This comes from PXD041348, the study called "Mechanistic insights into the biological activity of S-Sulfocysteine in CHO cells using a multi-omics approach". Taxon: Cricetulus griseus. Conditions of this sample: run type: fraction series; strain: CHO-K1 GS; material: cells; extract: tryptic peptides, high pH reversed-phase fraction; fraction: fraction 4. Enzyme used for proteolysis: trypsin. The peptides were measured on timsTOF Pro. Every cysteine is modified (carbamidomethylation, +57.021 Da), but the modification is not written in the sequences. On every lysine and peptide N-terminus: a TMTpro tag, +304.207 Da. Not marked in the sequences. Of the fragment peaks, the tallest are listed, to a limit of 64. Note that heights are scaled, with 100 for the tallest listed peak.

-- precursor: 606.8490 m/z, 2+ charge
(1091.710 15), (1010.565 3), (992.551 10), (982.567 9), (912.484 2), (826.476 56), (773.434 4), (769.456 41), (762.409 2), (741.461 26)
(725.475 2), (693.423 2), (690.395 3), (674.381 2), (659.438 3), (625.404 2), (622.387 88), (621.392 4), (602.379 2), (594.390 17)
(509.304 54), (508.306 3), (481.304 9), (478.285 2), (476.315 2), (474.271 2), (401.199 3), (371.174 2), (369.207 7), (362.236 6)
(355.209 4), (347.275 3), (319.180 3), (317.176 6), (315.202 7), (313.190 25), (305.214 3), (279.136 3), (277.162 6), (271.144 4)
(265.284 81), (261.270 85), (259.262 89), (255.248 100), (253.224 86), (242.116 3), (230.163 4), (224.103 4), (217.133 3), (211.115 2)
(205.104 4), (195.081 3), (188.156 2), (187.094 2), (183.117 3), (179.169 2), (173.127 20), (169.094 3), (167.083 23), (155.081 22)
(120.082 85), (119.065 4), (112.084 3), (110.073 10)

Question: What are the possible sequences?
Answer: GFLFGPSLA
Probability: 0.98

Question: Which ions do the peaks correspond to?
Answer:
| m/z | ion |
|---|---|
| 120.082 | immonium F |
| 305.214 | cleaved tag |
| 362.236 | b1 |
| 481.304 | a2 |
| 509.304 | b2 |
| 594.390 | a3 |
| 622.387 | b3 |
| 741.461 | a4 |
| 769.456 | b4 |
| 826.476 | b5 |
| 982.567 | a7 |
| 992.551 | b7-H2O |
| 1010.565 | b7 |